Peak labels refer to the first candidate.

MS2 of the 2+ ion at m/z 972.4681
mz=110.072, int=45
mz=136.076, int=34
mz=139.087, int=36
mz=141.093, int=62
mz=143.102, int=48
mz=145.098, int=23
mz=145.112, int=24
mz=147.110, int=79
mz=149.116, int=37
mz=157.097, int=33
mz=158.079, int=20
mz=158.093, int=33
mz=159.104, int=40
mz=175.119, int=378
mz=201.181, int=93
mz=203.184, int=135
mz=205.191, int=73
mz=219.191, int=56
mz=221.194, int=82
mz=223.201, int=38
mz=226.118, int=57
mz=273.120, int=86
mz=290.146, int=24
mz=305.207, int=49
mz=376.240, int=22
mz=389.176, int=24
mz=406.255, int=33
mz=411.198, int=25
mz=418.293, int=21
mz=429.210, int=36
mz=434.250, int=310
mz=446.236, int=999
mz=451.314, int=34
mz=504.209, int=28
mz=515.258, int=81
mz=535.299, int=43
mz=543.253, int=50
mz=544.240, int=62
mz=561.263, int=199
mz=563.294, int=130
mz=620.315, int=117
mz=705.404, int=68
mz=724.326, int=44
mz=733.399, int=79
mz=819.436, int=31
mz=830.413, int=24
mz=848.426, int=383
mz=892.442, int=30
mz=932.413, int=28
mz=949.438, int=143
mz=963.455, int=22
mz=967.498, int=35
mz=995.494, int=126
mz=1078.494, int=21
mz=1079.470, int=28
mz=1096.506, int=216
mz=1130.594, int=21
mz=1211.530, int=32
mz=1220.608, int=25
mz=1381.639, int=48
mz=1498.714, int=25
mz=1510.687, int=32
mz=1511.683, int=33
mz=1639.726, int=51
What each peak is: 175.119 = y1; 290.146 = y2; 446.236 = y4; 561.263 = y5; 724.326 = y6; 949.438 = y8; 1096.506 = y9; 1211.530 = y10; 1381.639 = y12; 1510.687 = y13; 434.250 = b1; 563.294 = b2; 620.315 = b3; 733.399 = b4; 848.426 = b5; 995.494 = b6; 1220.608 = b8; 1498.714 = b10; 158.093 = y1-NH3; 273.120 = y2-NH3; 429.210 = y4-NH3; 543.253 = y5-H2O; 544.240 = y5-NH3; 932.413 = y8-NH3; 1078.494 = y9-H2O; 1079.470 = y9-NH3; 830.413 = b5-H2O; 406.255 = a1; 535.299 = a2; 705.404 = a4; 967.498 = a6; 963.455 = p-H2O 2+; 157.097 = GV internal; 226.118 = PQ internal; 504.209 = PQYD internal; 136.076 = imm. Y; 1511.683 = y13 isotope
Candidate sequences:
  [iTRAQ8plex]-EEGLDFPQYDGVDR | high
PTMs: an iTRAQ 8-plex tag on the N-terminus; Formula: C78[13C]7H126N21[15N]O30; Calculated monoisotopic mass: 1942.9215 Da; Mass error: +0.1 ppm; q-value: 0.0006; Observed mass: 1942.922 Da

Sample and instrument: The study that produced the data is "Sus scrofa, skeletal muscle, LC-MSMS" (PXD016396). Derived from Sus scrofa domesticus. Sample conditions: run type: fraction series; strain: Duroc x Landrace x Large White crossbred; material: longissimus dorsi skeletal muscle; multiplexed diets: control (1.31% lysine), lysine deficiency (0.83% lysine), lysine rescue, pooled reference; fraction: 8. The digest was prepared with trypsin. MS/MS on Orbitrap Fusion, fragmentation by HCD.